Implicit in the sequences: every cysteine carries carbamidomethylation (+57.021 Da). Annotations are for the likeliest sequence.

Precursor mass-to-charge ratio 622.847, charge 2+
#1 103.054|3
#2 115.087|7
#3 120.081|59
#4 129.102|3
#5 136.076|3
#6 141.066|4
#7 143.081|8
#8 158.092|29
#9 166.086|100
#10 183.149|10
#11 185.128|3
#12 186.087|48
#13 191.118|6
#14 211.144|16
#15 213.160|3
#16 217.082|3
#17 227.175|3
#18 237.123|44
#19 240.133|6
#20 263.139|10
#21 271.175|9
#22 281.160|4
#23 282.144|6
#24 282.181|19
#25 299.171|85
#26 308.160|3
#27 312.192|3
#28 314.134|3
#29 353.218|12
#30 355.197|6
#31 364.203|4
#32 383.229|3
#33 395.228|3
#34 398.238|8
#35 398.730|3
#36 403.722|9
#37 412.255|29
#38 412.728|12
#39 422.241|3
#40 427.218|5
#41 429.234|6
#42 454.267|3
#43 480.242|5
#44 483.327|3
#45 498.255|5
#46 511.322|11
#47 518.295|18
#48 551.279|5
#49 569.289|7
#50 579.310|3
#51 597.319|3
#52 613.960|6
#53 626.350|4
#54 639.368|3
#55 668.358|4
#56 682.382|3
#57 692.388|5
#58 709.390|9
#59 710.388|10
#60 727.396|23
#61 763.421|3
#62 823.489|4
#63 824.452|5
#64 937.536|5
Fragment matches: 166.09 [y_1]; 237.12 [y_2]; 308.16 [y_3]; 518.30 [y_5]; 186.09 [b_2]; 299.17 [b_3]; 412.26 [b_4]; 511.32 [b_5]; 626.35 [b_6]; 727.40 [b_7]; 824.45 [b_8]; 937.54 [b_9]; 281.16 [b_3-H2O]; 282.14 [b_3-NH3]; 395.23 [b_4-NH3]; 709.39 [b_7-H2O]; 158.09 [a_2]; 271.18 [a_3]; 483.33 [a_5]; 115.09 [internal AA-CO]; 143.08 [internal AA]; 183.15 [internal PL-CO]; 185.13 [internal AI]; 211.14 [internal PL]; 213.16 [internal LV]; 217.08 [internal DT]; 227.18 [internal IL]; 282.18 [internal PLA]; 312.19 [internal TPL]; 314.13 [internal DTP]; 353.22 [internal PLAA]; 383.23 [internal TPLA]; 427.22 [internal DTPL]; 429.23 [internal LVDT]; 120.08 [F immonium]
Interpretation: NAILVDTPLAAF - 99%
Modifications: none
Formula: C58H93N13O17
Monoisotopic mass: 1243.6812 Da
Cleavages seen: 10 of 11
Source protein: V-type proton ATPase subunit d 1 (ATP6V0D1, P61421)
Taxon: Homo sapiens
Observed mass: 1243.679 Da

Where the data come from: Sample organism: Homo sapiens. Experimental condition: material: prefrontal cortex, sarkosyl-insoluble filament extract; clinical group: FTLD-TDP type C; extract: sarkosyl-insoluble, chymotrypsin digest; fraction: 4. Digested with chymotrypsin. Fragment spectra were generated by HCD and measured on Q Exactive Plus.